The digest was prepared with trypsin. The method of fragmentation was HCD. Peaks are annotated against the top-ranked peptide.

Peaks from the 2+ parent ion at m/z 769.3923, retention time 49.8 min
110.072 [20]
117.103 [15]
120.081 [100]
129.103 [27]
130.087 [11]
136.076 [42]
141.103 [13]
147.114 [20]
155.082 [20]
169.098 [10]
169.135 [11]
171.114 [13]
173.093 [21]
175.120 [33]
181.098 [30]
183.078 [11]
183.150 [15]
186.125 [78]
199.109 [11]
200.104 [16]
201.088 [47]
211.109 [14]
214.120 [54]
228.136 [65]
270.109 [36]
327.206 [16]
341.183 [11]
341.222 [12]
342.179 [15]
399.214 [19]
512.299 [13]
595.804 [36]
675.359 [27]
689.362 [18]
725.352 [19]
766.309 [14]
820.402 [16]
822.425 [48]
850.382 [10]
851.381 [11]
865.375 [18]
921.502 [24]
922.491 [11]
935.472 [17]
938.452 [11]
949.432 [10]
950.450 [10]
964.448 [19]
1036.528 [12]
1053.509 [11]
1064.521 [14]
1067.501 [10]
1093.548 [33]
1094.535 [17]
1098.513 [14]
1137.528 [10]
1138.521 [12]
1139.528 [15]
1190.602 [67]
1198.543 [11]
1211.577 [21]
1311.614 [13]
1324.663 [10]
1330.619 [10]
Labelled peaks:
120.081  imm. F
129.103  y1-H2O
130.087  y1-NH3
147.114  y1
186.125  a2
214.120  b2
327.206  b3
935.472  y9
1064.521  y10
1211.577  y11
1324.663  y12
Candidate peptides:
1. NVIFEADSDSVLTK	0.90
Formula: C67H108N16O25
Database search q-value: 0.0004
Precursor neutral mass: 1536.770 Da
Order taken from the database: N1-V2, A6-T13
Probable co-eluting peptide: EAFPGDVFYLHSR [z=2] - y1 175.120, b2 201.088, y3 399.214, y4 512.299, y5 675.359, y6 822.425, y7 921.502, y8 1036.528, y9 1093.548, y10 1190.602